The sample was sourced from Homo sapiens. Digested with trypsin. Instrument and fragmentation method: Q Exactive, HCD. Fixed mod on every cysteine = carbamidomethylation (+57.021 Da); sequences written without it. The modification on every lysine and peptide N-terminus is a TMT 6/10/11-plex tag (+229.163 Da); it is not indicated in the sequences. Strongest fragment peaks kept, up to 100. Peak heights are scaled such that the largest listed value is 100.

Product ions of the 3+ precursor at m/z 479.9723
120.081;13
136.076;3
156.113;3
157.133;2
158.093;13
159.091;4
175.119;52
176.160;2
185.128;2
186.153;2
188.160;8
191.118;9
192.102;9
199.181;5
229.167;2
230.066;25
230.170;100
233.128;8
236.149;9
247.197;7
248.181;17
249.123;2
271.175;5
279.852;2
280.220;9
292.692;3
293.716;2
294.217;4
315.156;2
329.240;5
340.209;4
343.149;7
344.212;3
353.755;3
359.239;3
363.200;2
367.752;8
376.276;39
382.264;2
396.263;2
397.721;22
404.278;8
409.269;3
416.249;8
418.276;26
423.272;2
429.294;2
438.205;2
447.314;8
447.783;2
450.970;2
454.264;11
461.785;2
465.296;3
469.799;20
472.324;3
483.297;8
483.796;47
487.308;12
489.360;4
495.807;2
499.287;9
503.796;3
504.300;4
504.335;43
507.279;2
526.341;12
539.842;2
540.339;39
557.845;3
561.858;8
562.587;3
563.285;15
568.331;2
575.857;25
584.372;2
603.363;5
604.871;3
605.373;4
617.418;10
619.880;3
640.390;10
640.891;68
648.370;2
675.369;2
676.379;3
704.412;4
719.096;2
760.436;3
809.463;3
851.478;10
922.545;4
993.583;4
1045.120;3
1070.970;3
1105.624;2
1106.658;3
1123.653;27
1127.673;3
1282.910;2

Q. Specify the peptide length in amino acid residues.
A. A total of 8 residues.

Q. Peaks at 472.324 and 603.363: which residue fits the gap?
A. The difference is 131.039, which corresponds to methionine (M), residue mass 131.040.

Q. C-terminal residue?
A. Arginine [R].

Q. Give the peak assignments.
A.
- y1, 175.12
- y3, 359.24
- y4, 472.32
- y5, 603.36
- y6, 704.41
- y7, 851.48
- b1^2+, 294.22
- b2^2+, 367.75
- b3^2+, 418.28
- b4^2+, 483.80
- b5^2+, 540.34
- b6^2+, 575.86
- y1-17, 158.09
- y2-17, 271.18
- b3-18^2+, 409.27
- Imm-F, 120.08
- tag ion, 230.17

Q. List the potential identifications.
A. KFTMLALR
How sure: 99%

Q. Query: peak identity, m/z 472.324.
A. m/z 472.324 represents y4, namely the last 4 residues (LALR), charge 1+.

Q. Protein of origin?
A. Cytochrome P450 2S1 (CYP2S1, Q96SQ9), residues 129 to 136.

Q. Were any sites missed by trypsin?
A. No cut occurred after K1, so the count is 1.